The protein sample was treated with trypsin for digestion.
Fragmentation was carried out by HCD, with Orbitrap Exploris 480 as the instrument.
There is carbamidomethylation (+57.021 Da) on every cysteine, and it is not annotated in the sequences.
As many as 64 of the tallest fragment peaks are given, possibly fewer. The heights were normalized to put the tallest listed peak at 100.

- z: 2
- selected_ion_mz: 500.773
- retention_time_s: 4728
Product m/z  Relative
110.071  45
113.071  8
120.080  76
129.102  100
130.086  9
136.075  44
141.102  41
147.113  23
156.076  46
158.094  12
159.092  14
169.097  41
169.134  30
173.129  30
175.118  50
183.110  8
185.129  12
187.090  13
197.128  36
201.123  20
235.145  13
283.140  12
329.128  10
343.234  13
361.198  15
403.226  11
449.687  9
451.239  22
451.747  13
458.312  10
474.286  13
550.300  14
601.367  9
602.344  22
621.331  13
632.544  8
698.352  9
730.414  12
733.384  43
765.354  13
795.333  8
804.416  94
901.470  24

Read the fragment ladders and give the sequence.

The uncharged mass of the precursor at m/z 500.773 (2+) is 999.531 Da.

y ladder as read from the C-terminus, with water plus a proton (19.018) as the base:
y1 175.118: +156.100 = R
y2 361.198: +186.080 = W
y3 474.286: +113.088 = L/I
y4 602.344: +128.058 = Q
y5 733.384: +131.040 = M
y6 804.416: +71.032 = A
y7 901.470: +97.054 = P
Remaining mass between the last y ion and MH+: 99.07 = V

VPAMQLWR matches; calculated mass 999.532 Da. Caveat: nothing in these steps tells L from I.

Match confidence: high, 99%
Peak labels: {"175.118": "y1+", "361.198": "y2+", "474.286": "y3+", "602.344": "y4+", "733.384": "y5+", "804.416": "y6+", "901.470": "y7+", "451.239": "y7++", "197.128": "b2+", "158.094": "y1-NH3+", "169.134": "a2+", "159.092": "immonium W"}